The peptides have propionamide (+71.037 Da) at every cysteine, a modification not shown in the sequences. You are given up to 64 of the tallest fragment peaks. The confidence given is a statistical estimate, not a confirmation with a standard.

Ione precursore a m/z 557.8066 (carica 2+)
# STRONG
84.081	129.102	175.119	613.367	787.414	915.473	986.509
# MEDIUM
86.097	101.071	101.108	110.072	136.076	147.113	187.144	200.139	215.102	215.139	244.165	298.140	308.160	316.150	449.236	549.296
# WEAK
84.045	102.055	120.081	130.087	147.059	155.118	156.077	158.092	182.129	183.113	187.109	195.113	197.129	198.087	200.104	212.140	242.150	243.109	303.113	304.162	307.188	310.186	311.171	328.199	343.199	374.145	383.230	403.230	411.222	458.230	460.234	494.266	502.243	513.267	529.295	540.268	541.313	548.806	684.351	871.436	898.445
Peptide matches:
1) KAQCPIVER	0.99
Mods: only the fixed ones; Share of listed intensity explained: 60%; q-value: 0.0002; Protein match: Small ribosomal subunit protein uS7 (RPS5, P46782); Position in protein: 63-71; Measured neutral mass: 1113.599 Da; Residues whose order the peaks leave open: P5-I6
Identified fragments: 84.045 [imm. E-H2O], 84.081 [imm. K-NH3], 86.097 [imm. L/I], 101.071 [imm. Q], 101.108 [a1], 102.055 [imm. E], 158.092 [y1-NH3], 175.119 [y1], 182.129 [b2-H2O], 183.113 [b2-NH3], 200.104 [internal-AQ], 200.139 [b2], 243.109 [b4-NH3++], 303.113 [internal-QC], 304.162 [y2], 307.188 [y5++], 310.186 [b3-H2O], 311.171 [b3-NH3], 328.199 [b3], 403.230 [y3], 449.236 [y7-H2O++], 502.243 [b4], 548.806 [precursor-H2O++], 549.296 [precursor-NH3++], 613.367 [y5], 787.414 [y6], 898.445 [y7-NH3], 915.473 [y7], 986.509 [y8]

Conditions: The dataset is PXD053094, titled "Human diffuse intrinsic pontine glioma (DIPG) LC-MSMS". The analysed material came from Homo sapiens. Experimental condition: material: anti-Flag immunoprecipitate from whole-cell lysate; extract: Flag affinity pull-down, SDS-PAGE gel bands. Enzymatic digestion was performed using trypsin. Acquired on Q Exactive HF with HCD.